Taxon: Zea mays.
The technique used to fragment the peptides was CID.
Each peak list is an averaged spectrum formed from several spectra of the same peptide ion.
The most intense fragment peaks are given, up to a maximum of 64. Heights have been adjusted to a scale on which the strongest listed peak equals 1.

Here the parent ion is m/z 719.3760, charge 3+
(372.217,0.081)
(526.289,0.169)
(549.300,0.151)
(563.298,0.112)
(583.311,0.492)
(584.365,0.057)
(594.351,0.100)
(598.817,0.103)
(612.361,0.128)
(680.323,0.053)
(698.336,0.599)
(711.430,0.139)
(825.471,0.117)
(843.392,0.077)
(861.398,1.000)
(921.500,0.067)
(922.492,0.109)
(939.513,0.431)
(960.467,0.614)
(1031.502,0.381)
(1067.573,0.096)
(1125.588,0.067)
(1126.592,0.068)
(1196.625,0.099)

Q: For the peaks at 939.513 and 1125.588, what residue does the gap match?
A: The interval measures 186.075 and matches tryptophan (W), residue mass 186.079.

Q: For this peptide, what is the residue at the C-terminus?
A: The residue is lysine (K).

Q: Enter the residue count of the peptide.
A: 22 residues in total.

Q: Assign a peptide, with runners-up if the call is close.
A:
* IGIGATVVNNWAVYDGPGPGAK [0.99]

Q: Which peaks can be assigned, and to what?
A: y4+ 372.22; y6+ +PG 526.29; y7+ +G 583.31; y8+ +D 698.34; y9+ +Y 861.40; y10+ +V 960.47; y11+ +A 1031.50; b7+ 612.36; b8+ +V 711.43; b9+ +N 825.47; b10+ +N 939.51; b11+ +W 1125.59; b12+ +A 1196.63; y8-H2O+ 680.32; y9-H2O+ 843.39; b7-H2O+ 594.35; b10-H2O+ 921.50; b10-NH3+ 922.49; a7+ 584.37; b11+ 13C 1126.59

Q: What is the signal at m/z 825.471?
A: m/z 825.471 corresponds to b9+, i.e. the first 9 residues (IGIGATVVN), charge 1+.

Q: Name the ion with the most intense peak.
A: m/z: 861.398 | Ion: y9+ | Description: the last 9 residues (YDGPGPGAK), charge 1+